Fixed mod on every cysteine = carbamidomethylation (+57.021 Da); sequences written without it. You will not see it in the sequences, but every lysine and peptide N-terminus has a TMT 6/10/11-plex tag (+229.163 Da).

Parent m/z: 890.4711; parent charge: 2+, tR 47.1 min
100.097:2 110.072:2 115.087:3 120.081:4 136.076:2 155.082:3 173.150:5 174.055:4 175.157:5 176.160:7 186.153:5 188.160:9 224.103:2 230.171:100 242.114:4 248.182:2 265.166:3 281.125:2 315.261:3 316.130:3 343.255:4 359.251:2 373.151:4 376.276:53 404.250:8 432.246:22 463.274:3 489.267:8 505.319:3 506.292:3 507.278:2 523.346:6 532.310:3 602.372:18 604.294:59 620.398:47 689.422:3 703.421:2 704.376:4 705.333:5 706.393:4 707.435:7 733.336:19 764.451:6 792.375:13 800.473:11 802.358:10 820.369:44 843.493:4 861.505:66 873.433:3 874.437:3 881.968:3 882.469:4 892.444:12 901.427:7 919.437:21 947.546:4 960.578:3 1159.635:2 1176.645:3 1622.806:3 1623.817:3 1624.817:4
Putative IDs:
#1 W(ox)GDESVPGSPFK, 90%
Chemical formula: C76[13C]8H124N16[15N]2O24 | Theoretical neutral mass: 1778.9245 Da | Share of listed intensity explained: 76% | Cleavages seen: 11 of 11 | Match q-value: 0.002 | Source protein: Filamin-C (Flnc, Q8VHX6) | Species: Mus musculus | Observed mass: 1778.928 Da
Ions assigned: 120.081 imm. F, 155.082 int. PG, 224.103 int. PGS-H2O, 230.171 intact tag, 242.114 int. PGS, 359.251 y1-NH3, 376.276 y1, 404.250 a1, 432.246 b1, 489.267 b2, 523.346 y2, 604.294 b3, 620.398 y3, 689.422 y4-H2O, 707.435 y4, 733.336 b4, 764.451 y5, 792.375 a5, 802.358 b5-H2O, 820.369 b5, 843.493 y6-H2O, 861.505 y6, 901.427 b6-H2O, 919.437 b6, 960.578 y7, 1176.645 y9

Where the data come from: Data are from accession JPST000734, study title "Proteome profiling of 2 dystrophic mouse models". The sample analysed here came from Mus musculus. Proteolysis was carried out with trypsin. Peptides were fragmented with HCD and the spectra were recorded on Q Exactive.